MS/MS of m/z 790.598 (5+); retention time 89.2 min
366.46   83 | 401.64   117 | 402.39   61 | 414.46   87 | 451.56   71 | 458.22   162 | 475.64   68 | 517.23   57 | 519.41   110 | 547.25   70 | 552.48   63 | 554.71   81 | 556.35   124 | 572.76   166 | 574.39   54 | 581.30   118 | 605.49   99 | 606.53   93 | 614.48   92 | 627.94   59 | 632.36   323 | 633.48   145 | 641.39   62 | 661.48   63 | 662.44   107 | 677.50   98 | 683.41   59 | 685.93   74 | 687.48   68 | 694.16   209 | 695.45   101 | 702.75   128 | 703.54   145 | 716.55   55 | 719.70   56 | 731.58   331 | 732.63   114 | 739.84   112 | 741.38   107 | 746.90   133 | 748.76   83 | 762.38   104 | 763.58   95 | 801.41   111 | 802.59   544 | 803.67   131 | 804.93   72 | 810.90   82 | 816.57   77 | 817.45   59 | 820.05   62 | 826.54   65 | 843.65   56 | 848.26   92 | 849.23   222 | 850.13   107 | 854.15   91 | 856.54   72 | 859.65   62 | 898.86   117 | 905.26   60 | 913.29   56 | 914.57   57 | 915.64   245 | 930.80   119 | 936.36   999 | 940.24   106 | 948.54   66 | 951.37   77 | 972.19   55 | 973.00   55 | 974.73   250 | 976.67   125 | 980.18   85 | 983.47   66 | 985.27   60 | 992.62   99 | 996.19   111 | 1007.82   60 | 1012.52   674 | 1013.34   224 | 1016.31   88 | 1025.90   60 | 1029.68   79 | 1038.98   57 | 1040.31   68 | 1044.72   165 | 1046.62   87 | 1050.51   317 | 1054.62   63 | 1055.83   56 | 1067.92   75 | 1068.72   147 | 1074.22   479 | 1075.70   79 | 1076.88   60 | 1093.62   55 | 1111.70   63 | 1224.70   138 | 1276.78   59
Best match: [iTRAQ8plex]-VDIVAINDPFIDLNYM[Oxidation]VYM[Oxidation]FQYDSTHGK[iTRAQ8plex] - 0.99
Formula: C166[13C]14H270N40[15N]2O53S2
Matched intensity: 29%
Backbone bonds with an ion: 9 of 27
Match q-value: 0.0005
Precursor neutral mass: 3947.954 Da
Residues the ladder does not order: V1-D2, D8-M19, F20-Q21, D23-K28
Peak assignments: b2 (519.41), y7++ (556.35), b3-H2O (614.48), b3 (632.36), b3 M+1 (633.48), y9++ (694.16), a4 (703.54), b4 (731.58), b4 M+1 (732.63), b5 (802.59), b5 M+1 (803.67), y5-NH3 (816.57), b6 (915.64), y6 (948.54), y22+++ (1012.52), b7 (1029.68), y7-H2O (1093.62), y7 (1111.70), y17++ or b9-NH3 (1224.70)

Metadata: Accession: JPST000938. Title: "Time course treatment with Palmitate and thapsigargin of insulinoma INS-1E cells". In terms of species, the sample is from Rattus rattus. Experimental condition: material: INS-1E insulinoma cells; strain: INS-1E. Enzyme: trypsin. The mass spectrometer used was LTQ Orbitrap Velos, with CID as the fragmentation method. Fragment masses are of low resolution, good to about 0.5 m/z.